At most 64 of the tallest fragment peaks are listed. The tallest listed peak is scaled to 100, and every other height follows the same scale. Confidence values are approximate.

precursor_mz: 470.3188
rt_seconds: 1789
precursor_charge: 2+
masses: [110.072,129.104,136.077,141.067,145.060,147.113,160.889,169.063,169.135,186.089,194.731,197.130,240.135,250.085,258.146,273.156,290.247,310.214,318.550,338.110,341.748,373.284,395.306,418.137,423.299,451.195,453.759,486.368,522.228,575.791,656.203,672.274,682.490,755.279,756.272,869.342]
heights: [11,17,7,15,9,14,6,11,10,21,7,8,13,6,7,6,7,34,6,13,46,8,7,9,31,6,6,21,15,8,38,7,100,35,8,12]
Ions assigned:
y1-H2O: 129.104
b2: 145.060
y1: 147.113
b3-H2O: 240.135
b3: 258.146
internal IPV: 310.214
y6++: 341.748
y3: 373.284
internal IPVL: 423.299
y4: 486.368
y6: 682.490
Hits:
1. SGIPVLLIK (confident)
PTMs: none
Formula: C45H82N10O11
Monoisotopic mass: 938.6165 Da
Precursor error: +7.0 ppm
Explained intensity: 51%
Cleavages seen: 5 of 8
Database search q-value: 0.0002
Protein's organism: Acididesulfobacillus acetoxydans
Order taken from the database: S1-G2, P4-V5

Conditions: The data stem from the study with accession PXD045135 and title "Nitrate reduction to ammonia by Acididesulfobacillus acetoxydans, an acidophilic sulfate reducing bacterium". Source organism: Acididesulfobacillus acetoxydans. Recorded for this sample: strain: DSM 29876; material: cells; medium: anoxic basal medium with glycerol and yeast extract; time: mid-exponential phase; treatment: sulfate as electron acceptor (20 mM sulfate). Proteins were proteolysed with trypsin. The peptide ions were fragmented by HCD; the mass spectrometer was Orbitrap Exploris 480.